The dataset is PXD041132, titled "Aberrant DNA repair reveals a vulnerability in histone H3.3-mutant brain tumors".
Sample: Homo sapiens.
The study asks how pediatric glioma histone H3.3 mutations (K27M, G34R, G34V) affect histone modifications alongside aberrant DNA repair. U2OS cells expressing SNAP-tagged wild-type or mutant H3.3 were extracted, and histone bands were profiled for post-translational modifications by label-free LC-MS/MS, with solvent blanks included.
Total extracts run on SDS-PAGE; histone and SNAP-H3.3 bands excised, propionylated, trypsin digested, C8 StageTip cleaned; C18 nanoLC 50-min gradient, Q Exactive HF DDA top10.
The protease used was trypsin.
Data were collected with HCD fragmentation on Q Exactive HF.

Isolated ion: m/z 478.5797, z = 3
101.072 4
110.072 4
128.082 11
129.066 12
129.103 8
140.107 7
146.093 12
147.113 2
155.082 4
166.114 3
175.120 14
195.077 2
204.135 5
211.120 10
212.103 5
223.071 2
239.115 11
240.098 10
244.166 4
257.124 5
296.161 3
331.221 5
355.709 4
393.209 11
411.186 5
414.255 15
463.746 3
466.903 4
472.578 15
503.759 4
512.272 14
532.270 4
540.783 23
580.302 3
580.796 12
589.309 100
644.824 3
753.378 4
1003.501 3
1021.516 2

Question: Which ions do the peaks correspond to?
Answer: {"175.12": "y1 +R", "331.22": "y2 +R", "166.11": "y2++", "355.71": "y5++ +HIE", "463.75": "y7++ +SE", "512.27": "y8++ +P", "540.78": "y9++ +G", "589.31": "y10++ +P", "393.21": "y10+++", "257.12": "b2 +QQ", "503.76": "y8-NH3++", "532.27": "y9-NH3++", "580.30": "y10-H2O++", "580.80": "y10-NH3++", "644.82": "y11-NH3++", "239.12": "b2-H2O", "240.10": "b2-NH3", "101.07": "a1", "472.58": "prec-H2O+++", "155.08": "PG internal", "110.07": "imm(H)"}

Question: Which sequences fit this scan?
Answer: QQPGPSEHIERR (prob. 0.99)